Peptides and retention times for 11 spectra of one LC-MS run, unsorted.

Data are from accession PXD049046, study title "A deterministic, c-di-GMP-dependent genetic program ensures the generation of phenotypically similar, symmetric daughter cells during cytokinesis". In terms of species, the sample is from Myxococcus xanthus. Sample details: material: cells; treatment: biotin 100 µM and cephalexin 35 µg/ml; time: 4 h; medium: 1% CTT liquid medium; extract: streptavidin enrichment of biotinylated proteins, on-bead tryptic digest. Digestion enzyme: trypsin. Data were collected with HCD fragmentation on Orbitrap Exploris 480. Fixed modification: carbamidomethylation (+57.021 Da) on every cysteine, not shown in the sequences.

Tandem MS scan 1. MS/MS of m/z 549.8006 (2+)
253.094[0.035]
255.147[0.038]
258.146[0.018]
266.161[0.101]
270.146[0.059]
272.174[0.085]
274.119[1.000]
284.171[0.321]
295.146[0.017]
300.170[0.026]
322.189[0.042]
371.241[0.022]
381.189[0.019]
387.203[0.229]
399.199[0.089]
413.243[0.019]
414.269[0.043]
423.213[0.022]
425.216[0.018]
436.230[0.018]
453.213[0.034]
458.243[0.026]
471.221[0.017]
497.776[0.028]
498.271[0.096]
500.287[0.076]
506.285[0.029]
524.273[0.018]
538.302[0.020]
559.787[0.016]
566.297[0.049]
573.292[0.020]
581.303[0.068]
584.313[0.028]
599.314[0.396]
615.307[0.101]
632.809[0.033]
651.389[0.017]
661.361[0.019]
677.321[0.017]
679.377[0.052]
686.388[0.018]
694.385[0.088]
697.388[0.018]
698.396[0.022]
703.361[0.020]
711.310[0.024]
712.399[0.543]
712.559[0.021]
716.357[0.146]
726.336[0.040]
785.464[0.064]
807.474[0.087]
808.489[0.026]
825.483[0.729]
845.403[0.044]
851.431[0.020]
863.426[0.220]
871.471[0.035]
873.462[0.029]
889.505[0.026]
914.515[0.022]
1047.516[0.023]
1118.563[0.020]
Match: SWLLTVDHK
Estimated confidence: very high
Marked peaks:
253.094 int(DH)
266.161 y2-H2O+
274.119 b2+
284.171 y2+
300.170 int(WL)
381.189 y3-H2O+
387.203 b3+
399.199 y3+
413.243 y7++
497.776 y8-NH3++
498.271 y4+
500.287 b4+
506.285 y8++
581.303 y5-H2O+
599.314 y5+
694.385 y6-H2O+
712.399 y6+
807.474 y7-H2O+
825.483 y7+
Likely also present: SFFTDEVPR/2 at m/z 549.27, with y2+ 272.174, y3+ 371.241, y5+ 615.307, y6+ 716.357, y7+ 863.426
Retention time: 22.9 min

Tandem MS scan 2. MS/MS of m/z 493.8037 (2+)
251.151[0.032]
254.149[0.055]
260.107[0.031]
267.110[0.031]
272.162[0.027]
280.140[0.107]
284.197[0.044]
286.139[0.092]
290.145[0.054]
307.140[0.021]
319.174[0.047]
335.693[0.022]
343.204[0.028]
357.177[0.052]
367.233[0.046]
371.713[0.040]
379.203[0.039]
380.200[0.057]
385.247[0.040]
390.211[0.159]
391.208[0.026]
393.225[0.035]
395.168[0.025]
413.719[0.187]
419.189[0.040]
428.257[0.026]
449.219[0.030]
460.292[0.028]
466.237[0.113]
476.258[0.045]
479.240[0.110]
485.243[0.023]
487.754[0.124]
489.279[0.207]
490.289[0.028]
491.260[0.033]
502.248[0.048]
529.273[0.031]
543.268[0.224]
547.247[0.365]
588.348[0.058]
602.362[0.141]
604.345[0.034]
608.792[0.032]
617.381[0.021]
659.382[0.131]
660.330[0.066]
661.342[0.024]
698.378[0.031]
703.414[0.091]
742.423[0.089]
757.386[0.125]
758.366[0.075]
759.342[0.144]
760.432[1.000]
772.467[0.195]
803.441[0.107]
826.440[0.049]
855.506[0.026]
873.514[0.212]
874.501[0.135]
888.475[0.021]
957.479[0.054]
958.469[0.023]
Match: ILGTLVAGSR
Estimated confidence: very high
Marked peaks:
254.149 int(LGT-H2O)
272.162 int(LGT)
284.197 b3+
319.174 y3+
343.204 y7-H2O++
367.233 b4-H2O+
371.713 y8-H2O++
385.247 b4+
390.211 y4+
428.257 y9-H2O++
489.279 y5+
602.362 y6+
703.414 y7+
742.423 y8-H2O+
760.432 y8+
855.506 y9-H2O+
873.514 y9+
Likely also present: LNHHPVQMQMPIGAEDR/4 at m/z 493.99, with y2+ 290.145, y3+ 419.189, y5+ 547.247, y6+ 660.330, b6+ 698.378, y7+ 757.386, b8+ 957.479
Retention time: 20.9 min

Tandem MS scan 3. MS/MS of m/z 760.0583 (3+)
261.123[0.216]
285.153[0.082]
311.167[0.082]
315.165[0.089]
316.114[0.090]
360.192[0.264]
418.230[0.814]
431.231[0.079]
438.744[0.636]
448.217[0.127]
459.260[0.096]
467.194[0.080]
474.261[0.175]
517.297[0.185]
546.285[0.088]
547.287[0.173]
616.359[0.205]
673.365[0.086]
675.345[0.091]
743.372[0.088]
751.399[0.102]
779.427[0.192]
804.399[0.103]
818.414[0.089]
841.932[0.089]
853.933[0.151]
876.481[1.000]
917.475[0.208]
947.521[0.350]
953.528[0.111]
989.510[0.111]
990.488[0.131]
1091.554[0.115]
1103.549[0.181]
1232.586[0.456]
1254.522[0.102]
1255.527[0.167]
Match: VGQYVQELGEEVAPYVVPSSK
Estimated confidence: very high
Marked peaks:
261.123 int(PY)
285.153 b3+
316.114 int(GEE)
360.192 int(PYV)
418.230 y4+
431.231 int(VAPY)
438.744 y8++
448.217 b4+
459.260 int(PYVV)
474.261 y9++
517.297 y5+
547.287 b5+
616.359 y6+
675.345 b6+
779.427 y7+
804.399 b7+
876.481 y8+
917.475 b8+
947.521 y9+
1103.549 b10+
1232.586 b11+
Retention time: 33.1 min

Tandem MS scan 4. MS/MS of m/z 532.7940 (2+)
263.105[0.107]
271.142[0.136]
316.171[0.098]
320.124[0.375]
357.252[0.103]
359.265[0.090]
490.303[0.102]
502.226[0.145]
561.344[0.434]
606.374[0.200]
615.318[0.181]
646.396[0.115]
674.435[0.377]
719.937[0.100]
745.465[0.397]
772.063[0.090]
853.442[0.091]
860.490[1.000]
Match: GFDALAMLVK
Estimated confidence: very high
Marked peaks:
316.171 int(LAM)
320.124 b3+
359.265 y3+
490.303 y4+
561.344 y5+
674.435 y6+
745.465 y7+
860.490 y8+
Retention time: 34.3 min

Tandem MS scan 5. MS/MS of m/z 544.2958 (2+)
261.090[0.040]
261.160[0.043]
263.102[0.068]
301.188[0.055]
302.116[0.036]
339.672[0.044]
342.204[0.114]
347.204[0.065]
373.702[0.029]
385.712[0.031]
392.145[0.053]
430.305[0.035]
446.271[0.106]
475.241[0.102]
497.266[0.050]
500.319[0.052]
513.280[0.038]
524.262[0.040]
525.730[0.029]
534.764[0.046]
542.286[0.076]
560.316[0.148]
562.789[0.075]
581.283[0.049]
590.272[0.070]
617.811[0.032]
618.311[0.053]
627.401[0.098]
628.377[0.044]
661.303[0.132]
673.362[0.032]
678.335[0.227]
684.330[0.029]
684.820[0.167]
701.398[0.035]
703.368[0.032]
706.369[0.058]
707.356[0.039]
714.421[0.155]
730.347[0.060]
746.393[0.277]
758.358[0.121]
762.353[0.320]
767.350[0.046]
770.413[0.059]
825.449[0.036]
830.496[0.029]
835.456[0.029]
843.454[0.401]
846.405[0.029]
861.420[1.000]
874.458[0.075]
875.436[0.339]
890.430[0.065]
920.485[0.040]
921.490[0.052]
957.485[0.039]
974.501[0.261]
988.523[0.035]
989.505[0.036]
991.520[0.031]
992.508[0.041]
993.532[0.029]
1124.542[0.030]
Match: IIDWNVTAR
Estimated confidence: very high
Marked peaks:
342.204 b3+
347.204 y3+
373.702 y6++
446.271 y4+
560.316 y5+
746.393 y6+
861.420 y7+
957.485 y8-NH3+
974.501 y8+
Retention time: 22.3 min

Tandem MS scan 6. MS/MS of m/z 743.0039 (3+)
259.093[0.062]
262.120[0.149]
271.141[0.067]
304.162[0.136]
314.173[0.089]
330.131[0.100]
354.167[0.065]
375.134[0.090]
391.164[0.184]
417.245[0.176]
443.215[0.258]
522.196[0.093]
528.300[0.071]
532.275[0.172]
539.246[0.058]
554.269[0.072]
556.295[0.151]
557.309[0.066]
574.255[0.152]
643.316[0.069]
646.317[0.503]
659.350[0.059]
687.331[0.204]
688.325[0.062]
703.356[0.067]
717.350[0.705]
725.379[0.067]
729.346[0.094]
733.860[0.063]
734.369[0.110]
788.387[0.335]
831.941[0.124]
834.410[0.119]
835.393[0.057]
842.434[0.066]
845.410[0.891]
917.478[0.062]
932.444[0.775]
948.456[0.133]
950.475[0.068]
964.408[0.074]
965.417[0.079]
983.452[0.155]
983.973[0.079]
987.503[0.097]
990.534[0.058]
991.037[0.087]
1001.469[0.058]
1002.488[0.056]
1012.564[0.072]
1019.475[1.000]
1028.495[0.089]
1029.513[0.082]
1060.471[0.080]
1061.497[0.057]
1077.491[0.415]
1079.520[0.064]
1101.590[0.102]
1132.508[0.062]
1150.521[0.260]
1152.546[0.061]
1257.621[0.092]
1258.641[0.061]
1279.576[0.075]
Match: IAEELMFNEMSSGAANDIER
Estimated confidence: very high
Marked peaks:
259.093 int(EE)
262.120 int(FN)
304.162 y2+
314.173 b3+
330.131 int(AEE)
375.134 int(NEM)
391.164 int(FNE)
417.245 y3+
443.215 b4+
528.300 a5+
532.275 y4+
556.295 b5+
646.317 y5+
687.331 b6+
717.350 y6+
788.387 y7+
834.410 b7+
845.410 y8+
932.444 y9+
948.456 b8+
1001.469 y10-H2O+
1019.475 y10+
1060.471 b9-NH3+
1077.491 b9+
1132.508 y11-H2O+
1150.521 y11+
1279.576 y12+
Retention time: 28.7 min

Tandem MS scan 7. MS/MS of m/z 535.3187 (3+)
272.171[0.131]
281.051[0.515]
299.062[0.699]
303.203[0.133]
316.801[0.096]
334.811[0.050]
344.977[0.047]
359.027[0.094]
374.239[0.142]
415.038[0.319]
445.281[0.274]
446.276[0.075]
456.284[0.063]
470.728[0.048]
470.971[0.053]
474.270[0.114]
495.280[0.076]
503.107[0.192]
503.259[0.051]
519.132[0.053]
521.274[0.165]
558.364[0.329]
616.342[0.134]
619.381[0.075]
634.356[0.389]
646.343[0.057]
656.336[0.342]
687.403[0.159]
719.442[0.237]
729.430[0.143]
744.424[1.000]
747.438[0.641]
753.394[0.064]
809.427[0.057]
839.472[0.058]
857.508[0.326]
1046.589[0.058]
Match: KYQTLLLGELAAGVK
Estimated confidence: very high
Marked peaks:
303.203 y3+
374.239 y4+
445.281 y5+
456.284 int(QTLL)
503.259 b4-H2O+
521.274 b4+
558.364 y6+
616.342 b5-H2O+
634.356 b5+
687.403 y7+
719.442 a6+
729.430 b14++
744.424 y8+
747.438 b6+
857.508 y9+
1046.589 b9+
Retention time: 32.1 min

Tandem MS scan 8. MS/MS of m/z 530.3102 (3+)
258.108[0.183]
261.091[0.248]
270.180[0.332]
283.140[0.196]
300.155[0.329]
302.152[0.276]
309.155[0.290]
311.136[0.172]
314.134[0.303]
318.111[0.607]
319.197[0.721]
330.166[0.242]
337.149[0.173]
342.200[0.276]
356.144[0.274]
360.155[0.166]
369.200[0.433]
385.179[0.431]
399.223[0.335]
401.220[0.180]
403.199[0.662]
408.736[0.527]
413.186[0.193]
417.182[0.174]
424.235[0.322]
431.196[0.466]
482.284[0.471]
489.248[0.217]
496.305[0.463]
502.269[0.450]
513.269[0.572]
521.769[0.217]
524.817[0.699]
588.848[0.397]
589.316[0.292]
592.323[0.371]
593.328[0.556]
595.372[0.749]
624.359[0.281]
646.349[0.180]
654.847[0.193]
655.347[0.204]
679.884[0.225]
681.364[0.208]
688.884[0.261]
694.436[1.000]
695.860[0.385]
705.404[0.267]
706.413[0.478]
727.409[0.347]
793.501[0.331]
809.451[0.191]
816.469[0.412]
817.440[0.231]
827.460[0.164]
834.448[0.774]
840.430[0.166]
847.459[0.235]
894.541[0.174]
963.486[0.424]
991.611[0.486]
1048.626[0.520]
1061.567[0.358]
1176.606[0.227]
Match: VLEAGAGPTVVLLHGR
Estimated confidence: very high
Marked peaks:
258.108 int(EAG)
283.140 int(GAGP)
342.200 b3+
369.200 y3+
482.284 y4+
496.305 y9++
524.817 y10++
588.848 y12++
595.372 y5+
624.359 y13++
679.884 y14-H2O++
688.884 y14++
694.436 y6+
793.501 y7+
894.541 y8+
991.611 y9+
1048.626 y10+
Retention time: 24.6 min

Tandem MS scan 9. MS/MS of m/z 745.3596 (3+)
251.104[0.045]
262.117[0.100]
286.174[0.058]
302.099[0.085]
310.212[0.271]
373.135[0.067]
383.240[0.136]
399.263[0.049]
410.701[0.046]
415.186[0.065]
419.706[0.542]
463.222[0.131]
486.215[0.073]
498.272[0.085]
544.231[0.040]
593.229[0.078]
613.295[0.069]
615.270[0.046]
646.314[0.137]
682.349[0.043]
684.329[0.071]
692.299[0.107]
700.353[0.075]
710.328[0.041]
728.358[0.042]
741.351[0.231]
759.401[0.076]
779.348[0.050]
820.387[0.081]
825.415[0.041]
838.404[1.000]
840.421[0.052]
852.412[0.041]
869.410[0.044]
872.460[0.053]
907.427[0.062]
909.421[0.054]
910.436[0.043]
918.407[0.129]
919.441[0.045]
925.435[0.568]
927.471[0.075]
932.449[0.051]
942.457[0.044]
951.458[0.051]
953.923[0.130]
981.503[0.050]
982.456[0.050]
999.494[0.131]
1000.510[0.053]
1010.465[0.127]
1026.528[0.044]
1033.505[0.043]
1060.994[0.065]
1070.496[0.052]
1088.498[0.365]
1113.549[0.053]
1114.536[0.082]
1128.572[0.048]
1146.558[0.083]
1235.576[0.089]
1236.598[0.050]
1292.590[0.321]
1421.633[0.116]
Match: ITLAGEDLEGFYSPGADDHVK
Estimated confidence: very high
Marked peaks:
251.104 int(YS)
286.174 int(TLA)
302.099 int(GED)
310.212 b3-H2O+
373.135 int(AGED)
383.240 y3+
399.263 b4+
410.701 y8-H2O++
419.706 y8++
463.222 y9++
498.272 y4+
593.229 int(PGADDH)
613.295 y5+
684.329 y6+
700.353 b7+
741.351 y7+
820.387 y8-H2O+
838.404 y8+
907.427 y9-H2O+
918.407 y17++
925.435 y9+
953.923 y18++
999.494 b10+
1010.465 y19++
1060.994 y20++
1070.496 y10-H2O+
1088.498 y10+
1146.558 b11+
1235.576 y11+
1292.590 y12+
1421.633 y13+
Retention time: 27.0 min

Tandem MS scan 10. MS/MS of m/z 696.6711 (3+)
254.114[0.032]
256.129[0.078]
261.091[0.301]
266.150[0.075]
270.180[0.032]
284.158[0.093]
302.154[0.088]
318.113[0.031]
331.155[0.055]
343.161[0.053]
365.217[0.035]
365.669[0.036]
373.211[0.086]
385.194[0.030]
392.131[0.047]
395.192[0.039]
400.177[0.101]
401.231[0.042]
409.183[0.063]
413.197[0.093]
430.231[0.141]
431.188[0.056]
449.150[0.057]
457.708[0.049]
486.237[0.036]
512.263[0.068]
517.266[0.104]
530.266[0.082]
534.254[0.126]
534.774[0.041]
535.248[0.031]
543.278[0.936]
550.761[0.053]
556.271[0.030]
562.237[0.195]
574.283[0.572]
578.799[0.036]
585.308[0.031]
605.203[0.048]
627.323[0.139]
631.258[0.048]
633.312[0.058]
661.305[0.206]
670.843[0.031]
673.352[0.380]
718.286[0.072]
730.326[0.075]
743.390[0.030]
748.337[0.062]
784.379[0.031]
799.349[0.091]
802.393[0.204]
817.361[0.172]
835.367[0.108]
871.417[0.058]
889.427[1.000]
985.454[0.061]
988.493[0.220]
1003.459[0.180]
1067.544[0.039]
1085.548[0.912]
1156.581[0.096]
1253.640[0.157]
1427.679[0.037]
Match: MEMGLVSSPAPVSEVGSGPEK
Estimated confidence: very high
Marked peaks:
256.129 int(SPA)
261.091 b2+
266.150 int(PAP)
270.180 int(GLV)
284.158 int(PVS)
302.154 int(MGL)
318.113 int(EMG)
343.161 int(SSPA)
365.217 int(PAPV)
373.211 y3+
392.131 b3+
430.231 y4+
449.150 b4+
486.237 y10-NH3++
517.266 y5+
543.278 y11++
556.271 y6-H2O+
562.237 b5+
574.283 y6+
578.799 y12++
627.323 y13++
633.312 a6+
661.305 b6+
670.843 y14++
673.352 y7+
730.326 b7-H2O+
748.337 b7+
784.379 y8-H2O+
802.393 y8+
817.361 b8-H2O+
835.367 b8+
871.417 y9-H2O+
889.427 y9+
985.454 b10-H2O+
988.493 y10+
1003.459 b10+
1067.544 y11-H2O+
1085.548 y11+
1156.581 y12+
1253.640 y13+
Retention time: 23.9 min

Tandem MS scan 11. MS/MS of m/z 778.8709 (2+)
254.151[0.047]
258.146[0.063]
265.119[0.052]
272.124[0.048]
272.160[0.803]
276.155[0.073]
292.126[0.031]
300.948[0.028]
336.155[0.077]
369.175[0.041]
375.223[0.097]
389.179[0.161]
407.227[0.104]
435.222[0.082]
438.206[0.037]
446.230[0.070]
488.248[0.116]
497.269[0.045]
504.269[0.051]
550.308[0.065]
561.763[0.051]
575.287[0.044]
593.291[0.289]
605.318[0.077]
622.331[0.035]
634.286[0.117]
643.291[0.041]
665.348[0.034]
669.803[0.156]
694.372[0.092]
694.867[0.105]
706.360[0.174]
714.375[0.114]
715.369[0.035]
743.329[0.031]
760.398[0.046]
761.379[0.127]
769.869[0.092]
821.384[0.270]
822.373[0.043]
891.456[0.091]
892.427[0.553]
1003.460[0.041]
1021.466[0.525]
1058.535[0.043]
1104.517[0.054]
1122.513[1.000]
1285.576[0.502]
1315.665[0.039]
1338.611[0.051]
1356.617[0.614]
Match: SIAYTEADTTEVEK
Estimated confidence: very high
Marked peaks:
254.151 b3-H2O+
258.146 y2-H2O+
265.119 int(YT)
272.160 b3+
276.155 y2+
336.155 int(AYT)
375.223 y3+
407.227 a4+
435.222 b4+
438.206 y8-NH3++
504.269 y4+
561.763 y10++
605.318 y5+
634.286 y11-H2O++
643.291 y11++
669.803 y12-H2O++
706.360 y6+
769.869 parent-H2O++
821.384 y7+
892.427 y8+
1003.460 y9-H2O+
1021.466 y9+
1122.513 y10+
1285.576 y11+
1338.611 y12-H2O+
1356.617 y12+
Retention time: 14.8 min